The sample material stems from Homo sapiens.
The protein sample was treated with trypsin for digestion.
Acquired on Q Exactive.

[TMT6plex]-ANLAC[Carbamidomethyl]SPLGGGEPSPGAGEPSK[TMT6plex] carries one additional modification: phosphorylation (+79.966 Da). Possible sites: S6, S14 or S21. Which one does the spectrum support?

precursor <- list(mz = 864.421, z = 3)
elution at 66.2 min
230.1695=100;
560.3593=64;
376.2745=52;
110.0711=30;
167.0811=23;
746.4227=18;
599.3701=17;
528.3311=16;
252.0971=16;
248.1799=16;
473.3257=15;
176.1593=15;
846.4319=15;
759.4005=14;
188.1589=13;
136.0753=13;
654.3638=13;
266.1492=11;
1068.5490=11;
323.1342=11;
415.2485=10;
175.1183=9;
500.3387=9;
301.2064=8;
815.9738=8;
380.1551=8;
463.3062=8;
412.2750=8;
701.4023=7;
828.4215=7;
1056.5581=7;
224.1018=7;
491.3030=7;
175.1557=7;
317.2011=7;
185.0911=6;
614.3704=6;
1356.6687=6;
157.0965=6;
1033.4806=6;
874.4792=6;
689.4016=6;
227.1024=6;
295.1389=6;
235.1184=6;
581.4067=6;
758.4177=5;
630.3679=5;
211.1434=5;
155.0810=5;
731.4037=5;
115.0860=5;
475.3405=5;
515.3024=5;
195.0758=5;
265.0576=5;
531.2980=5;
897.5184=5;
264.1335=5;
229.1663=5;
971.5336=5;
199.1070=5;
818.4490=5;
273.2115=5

S14, not S21, is consistent with y2 at 463.3062, y3 at 560.3593 and y5 at 746.4227. The modification must be on S14, not on S6, to fit b6 at 846.4319, b8 at 1056.5581 and b12 at 1356.6687. The modification sits at S14, so the peptide is [TMT6plex]-ANLAC[Carbamidomethyl]SPLGGGEPS[Phospho]PGAGEPSK[TMT6plex].

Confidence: confident, 99%
Peaks accounted for:
cleaved tag	230.1695
y3	560.3593
y1	376.2745
y5	746.4227
b4	599.3701
b3	528.3311
b6	846.4319
b5	759.4005
b2	415.2485
a3	500.3387
b1	301.2064
y2	463.3062
b6-H2O	828.4215
b8	1056.5581
b12	1356.6687
y7	874.4792
y4	689.4016
a5	731.4037
y8	971.5336
a1	273.2115